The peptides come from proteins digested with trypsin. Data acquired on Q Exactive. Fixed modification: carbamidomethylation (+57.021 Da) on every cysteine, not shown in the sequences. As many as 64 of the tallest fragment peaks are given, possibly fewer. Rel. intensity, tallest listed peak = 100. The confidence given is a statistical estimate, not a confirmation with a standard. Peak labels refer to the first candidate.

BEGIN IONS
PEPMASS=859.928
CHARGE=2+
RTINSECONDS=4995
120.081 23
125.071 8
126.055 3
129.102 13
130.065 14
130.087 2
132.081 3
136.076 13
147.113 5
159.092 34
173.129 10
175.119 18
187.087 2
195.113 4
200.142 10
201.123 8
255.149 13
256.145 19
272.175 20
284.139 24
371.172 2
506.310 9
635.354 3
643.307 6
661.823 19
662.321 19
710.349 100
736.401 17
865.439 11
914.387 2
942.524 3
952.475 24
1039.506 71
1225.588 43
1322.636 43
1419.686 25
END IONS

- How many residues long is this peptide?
  The peptide is 14 residues long.

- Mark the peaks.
  120.081 Imm-F; 159.092 Imm-W; 175.119 y1; 195.113 int(PP); 256.145 int(PW-28); 272.175 a2; 284.139 int(PW); 371.172 int(PWS); 506.310 y4; 635.354 y5; 661.823 y11^2; 662.321 y11^2 M+1; 710.349 y12^2; 736.401 y6; 865.439 y7; 952.475 y8; 1039.506 y9; 1225.588 y10; 1322.636 y11; 1419.686 y12

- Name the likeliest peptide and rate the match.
  WLPPWSSETELAFR
Match probability: 99%
Competing matches: none

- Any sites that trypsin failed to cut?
  None present.

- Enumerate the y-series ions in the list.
  y1, y4, y5, y6, y7, y8, y9, y10, y11 and y12.

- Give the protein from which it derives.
  AP-5 complex subunit beta-like protein (At3g19870, Q9LT22), residues 430 to 443 (not unique: other genes encoding it, 1).